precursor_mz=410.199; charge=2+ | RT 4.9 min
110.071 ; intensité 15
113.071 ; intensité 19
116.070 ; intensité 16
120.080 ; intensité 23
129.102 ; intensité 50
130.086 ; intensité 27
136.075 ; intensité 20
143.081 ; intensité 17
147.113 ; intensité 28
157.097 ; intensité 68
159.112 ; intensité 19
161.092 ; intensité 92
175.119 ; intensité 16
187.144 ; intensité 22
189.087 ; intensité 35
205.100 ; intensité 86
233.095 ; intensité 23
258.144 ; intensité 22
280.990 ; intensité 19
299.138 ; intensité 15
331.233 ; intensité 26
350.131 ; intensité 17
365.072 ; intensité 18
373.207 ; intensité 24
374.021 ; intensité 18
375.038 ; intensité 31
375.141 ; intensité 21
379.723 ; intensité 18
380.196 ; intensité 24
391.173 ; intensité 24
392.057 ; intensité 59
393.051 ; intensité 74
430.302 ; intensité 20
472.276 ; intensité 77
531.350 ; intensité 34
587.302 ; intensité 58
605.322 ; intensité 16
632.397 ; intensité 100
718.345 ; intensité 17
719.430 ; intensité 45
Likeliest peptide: TMDPVEK - 98%
Molecular formula: C34H58N8O13S; Explained intensity: 29%; Bonds covered: 4 of 6; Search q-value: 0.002; Source protein: Heat shock 70 kDa protein cognate 4 (Hsc70-4, P11147); Taxon: Drosophila melanogaster; Specificity: one end was not made by the enzyme; Order taken from the database: P4-E6
Assigned peaks:
y1-H2O+: 129.102
y1-NH3+: 130.086
y1+: 147.113
a2+: 205.100
b2+: 233.095
y2-H2O+: 258.144
y4+: 472.276
y5+: 587.302
y6+: 718.345

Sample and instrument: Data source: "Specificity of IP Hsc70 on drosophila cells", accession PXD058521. Material from Drosophila melanogaster was analysed. Proteins were cut into peptides with trypsin. MS/MS on Q Exactive HF, fragmentation by HCD.